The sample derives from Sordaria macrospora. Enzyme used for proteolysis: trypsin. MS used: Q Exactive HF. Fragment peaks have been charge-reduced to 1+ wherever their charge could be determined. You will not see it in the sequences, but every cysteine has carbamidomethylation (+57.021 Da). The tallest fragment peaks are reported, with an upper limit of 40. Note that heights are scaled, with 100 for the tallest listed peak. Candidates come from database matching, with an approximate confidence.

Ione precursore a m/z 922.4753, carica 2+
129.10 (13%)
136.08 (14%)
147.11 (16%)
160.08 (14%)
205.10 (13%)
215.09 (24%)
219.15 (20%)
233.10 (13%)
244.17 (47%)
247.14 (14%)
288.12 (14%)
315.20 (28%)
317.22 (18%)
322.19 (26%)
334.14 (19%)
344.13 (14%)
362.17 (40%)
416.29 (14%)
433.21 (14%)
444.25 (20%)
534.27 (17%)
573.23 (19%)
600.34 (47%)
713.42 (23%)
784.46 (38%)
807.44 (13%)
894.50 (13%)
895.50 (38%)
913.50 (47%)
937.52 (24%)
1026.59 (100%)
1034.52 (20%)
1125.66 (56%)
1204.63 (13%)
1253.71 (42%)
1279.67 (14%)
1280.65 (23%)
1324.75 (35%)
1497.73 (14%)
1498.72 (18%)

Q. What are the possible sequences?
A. MTEGTAQVLEALGVEAPK - almost certain

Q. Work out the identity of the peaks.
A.
129.10: y1-H2O
147.11: y1
205.10: a2
215.09: b2-H2O
233.10: b2
244.17: y2
288.12: int(TEG)
315.20: y3
334.14: a3
344.13: b3-H2O
444.25: y4
573.23: b6-H2O
600.34: y6
713.42: y7
784.46: y8
895.50: y9-H2O
913.50: y9
1026.59: y10
1125.66: y11
1253.71: y12
1324.75: y13

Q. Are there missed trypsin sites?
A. Zero missed sites.

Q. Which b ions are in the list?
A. b2.

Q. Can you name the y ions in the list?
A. y1, y2, y3, y4, y6, y7, y8, y9, y10, y11, y12 and y13.